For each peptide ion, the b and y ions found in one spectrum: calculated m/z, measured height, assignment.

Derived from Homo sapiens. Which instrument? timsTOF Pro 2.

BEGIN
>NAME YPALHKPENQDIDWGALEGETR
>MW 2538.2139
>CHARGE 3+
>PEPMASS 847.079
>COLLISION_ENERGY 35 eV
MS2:
388.201 48 = y7²⁺;
405.209 18 = y3;
445.245 13 = b4;
462.231 27 = y4;
509.751 20 = y9²⁺;
525.772 23 = b9²⁺;
582.303 23 = b5;
589.801 34 = b10²⁺;
591.273 16 = y5;
647.315 100 = b11²⁺;
703.857 30 = b12²⁺;
704.357 43 = y6;
710.398 8 = b6;
761.370 34 = b13²⁺;
775.394 30 = y7;
832.416 43 = y8;
854.410 13 = b14²⁺;
882.921 22 = b15²⁺;
915.419 14 = y16²⁺;
918.439 23 = b16²⁺;
936.494 17 = b8;
974.981 17 = b17²⁺;
979.466 17 = y17²⁺;
1018.495 27 = y9;
1039.503 16 = b18²⁺;
1047.996 36 = y18²⁺;
1050.537 9 = b9;
1104.538 21 = y19²⁺;
1132.535 16 = b20²⁺;
1133.522 15 = y10;
1140.056 24 = y20²⁺;
1246.606 22 = y11;
1293.622 15 = b11;
1361.633 11 = y12
END

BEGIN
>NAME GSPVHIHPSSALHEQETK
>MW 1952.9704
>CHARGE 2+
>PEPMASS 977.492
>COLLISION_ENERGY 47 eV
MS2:
478.241 100 = b5;
505.262 85 = y4;
591.325 79 = b6;
634.304 84 = y5;
728.384 94 = b7;
1226.601 67 = y11
END

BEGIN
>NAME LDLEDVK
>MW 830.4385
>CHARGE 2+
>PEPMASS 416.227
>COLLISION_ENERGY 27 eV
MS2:
246.181 100 = y2;
361.208 41 = y3;
490.251 78 = y4;
603.335 50 = y5;
718.362 43 = y6
END

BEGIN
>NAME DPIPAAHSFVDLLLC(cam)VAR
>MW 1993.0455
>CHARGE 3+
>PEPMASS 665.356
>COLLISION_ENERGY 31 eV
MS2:
213.087 64 = b2;
326.171 45 = b3;
468.732 81 = b9²⁺;
494.261 57 = b5;
505.255 63 = y4;
518.267 100 = b10²⁺;
575.780 49 = b11²⁺;
618.339 30 = y5;
702.357 33 = b7;
715.385 70 = y12²⁺;
731.423 47 = y6;
786.422 31 = y14²⁺;
834.948 52 = y15²⁺;
844.507 77 = y7;
910.474 25 = b17²⁺;
936.457 22 = b9;
959.534 19 = y8;
1058.603 44 = y9;
1150.553 29 = b11;
1292.703 24 = y11
END

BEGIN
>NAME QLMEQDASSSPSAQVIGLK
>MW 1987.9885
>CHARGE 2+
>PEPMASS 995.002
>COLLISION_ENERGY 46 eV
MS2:
317.218 89 = y3;
430.302 90 = y4;
529.371 90 = y5;
728.466 100 = y7;
745.319 78 = b6;
816.356 55 = b7;
912.551 50 = y9;
1086.615 80 = y11;
1173.647 16 = y12;
1460.632 39 = b14
END